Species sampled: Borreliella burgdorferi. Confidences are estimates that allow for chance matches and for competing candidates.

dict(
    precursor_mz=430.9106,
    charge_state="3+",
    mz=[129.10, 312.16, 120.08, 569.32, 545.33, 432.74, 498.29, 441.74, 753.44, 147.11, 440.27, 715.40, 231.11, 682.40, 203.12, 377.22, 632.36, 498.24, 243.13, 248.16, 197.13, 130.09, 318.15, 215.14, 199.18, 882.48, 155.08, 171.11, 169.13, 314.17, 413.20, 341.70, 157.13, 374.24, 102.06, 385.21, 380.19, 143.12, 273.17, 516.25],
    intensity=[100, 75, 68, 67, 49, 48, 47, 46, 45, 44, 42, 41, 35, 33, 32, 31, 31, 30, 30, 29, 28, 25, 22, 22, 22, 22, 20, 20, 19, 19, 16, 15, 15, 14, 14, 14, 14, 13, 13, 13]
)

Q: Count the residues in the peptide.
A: Its length is 11 residues.

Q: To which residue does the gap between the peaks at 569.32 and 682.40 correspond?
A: They sit 113.08 apart, and that matches leucine or isoleucine (L/I) (residue mass 113.08).

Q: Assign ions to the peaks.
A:
y1	147.11
y3	440.27
y4	569.32
y5	682.40
y5++	341.70
y6	753.44
y6++	377.22
y7	882.48
y7++	441.74
y8++	498.29
y1-H2O	129.10
y1-NH3	130.09
y7-H2O++	432.74
a2	155.08
int LEA	314.17
int IEH	380.19
imm E	102.06

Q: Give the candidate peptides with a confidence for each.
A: (pyro)-EALLEAIEHRK (0.99)

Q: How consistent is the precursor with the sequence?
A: Since the calculated m/z is 430.9103, the error works out to +0.6 ppm.

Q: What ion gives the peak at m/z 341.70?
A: It is y5++ at m/z 341.70: the last 5 residues (IEHRK), charge 2+.

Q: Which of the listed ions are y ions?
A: y1, y3, y4, y5, y6, y7 and y8.